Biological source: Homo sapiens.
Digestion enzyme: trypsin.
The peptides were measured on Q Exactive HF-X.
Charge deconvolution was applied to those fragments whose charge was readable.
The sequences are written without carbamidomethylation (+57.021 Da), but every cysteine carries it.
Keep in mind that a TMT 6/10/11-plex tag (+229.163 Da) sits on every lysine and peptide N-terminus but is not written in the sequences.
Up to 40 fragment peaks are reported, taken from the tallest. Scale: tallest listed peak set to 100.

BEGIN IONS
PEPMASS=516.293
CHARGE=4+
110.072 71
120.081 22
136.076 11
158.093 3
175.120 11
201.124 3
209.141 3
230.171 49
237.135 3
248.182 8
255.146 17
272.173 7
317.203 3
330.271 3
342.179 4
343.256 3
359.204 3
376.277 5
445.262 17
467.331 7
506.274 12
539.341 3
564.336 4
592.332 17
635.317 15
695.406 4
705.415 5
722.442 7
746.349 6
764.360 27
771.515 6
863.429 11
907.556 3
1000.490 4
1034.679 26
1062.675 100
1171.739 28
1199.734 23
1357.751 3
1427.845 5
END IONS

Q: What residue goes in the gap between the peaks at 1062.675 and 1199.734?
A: Gap 137.059: histidine (H), residue mass 137.059.

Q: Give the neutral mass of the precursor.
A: Neutral mass = 4 × (m/z − 1.00728) = 2061.143 Da.

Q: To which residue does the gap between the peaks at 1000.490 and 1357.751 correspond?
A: Observed difference: 357.261. Matching residue: lysine (K) with a TMT 6/10/11-plex tag. Residue mass: 357.258.

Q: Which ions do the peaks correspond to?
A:
- 110.072: H immonium
- 120.081: F immonium
- 158.093: y1-17
- 175.120: y1
- 209.141: int(HV-28)
- 230.171: cleaved tag
- 237.135: int(HV)
- 255.146: y2-17
- 272.173: y2
- 317.203: b1
- 342.179: y3-17
- 359.204: y3
- 445.262: b2
- 506.274: y4
- 564.336: a3
- 592.332: b3
- 635.317: y5
- 705.415: b4
- 746.349: y6-18
- 764.360: y6
- 863.429: y7
- 1000.490: y8
- 1034.679: a5
- 1062.675: b5
- 1171.739: a6
- 1199.734: b6
- 1357.751: y9
- 1427.845: b8

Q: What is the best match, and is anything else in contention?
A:
1. SQFLKHVEEFSPR	very high, 99%

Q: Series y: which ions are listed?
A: y1, y2, y3, y4, y5, y6, y7, y8 and y9.

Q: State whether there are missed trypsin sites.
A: 1 found, after K5.

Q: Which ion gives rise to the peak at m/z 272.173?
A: Ion y2 is the peak at m/z 272.173: the last 2 residues (PR), charge 1+.